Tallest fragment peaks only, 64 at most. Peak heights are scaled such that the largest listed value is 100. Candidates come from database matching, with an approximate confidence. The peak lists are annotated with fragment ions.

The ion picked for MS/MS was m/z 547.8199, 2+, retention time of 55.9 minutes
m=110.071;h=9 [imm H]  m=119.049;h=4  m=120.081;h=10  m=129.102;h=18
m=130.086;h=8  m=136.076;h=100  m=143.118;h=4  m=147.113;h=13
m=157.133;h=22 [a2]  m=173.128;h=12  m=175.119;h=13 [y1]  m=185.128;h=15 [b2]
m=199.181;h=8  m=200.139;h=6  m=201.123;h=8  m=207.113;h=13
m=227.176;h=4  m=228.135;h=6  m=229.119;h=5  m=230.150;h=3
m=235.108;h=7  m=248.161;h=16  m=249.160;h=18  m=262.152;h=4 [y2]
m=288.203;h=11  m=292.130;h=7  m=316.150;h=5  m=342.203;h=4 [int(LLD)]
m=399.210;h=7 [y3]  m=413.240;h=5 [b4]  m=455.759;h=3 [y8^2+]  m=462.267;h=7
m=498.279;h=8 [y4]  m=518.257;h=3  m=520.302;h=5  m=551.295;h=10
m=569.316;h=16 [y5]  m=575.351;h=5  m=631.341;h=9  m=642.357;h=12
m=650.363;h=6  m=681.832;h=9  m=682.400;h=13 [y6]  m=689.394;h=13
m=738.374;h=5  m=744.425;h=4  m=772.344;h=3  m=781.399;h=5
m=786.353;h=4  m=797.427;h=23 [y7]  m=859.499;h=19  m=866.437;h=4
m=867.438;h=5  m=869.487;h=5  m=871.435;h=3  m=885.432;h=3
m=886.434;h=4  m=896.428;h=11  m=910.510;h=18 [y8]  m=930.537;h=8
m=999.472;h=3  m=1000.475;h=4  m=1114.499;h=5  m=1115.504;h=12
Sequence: ALLDLAVHSR [secure, 99%]
Modified residues: none; Formula: C48H83N15O14; Intensity explained: 25%; Order not shown by the fragments: A1-L2
Looks chimeric with: YAGLNLTVSR [z=2] - 235.108 -> b2; 292.130 -> b3; 462.267 -> y4; 575.351 -> y5; 689.394 -> y6; 859.499 -> y8; 930.537 -> y9

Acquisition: Proteolytic enzyme: trypsin. The spectra come from Orbitrap Exploris 480, and fragmentation was by HCD.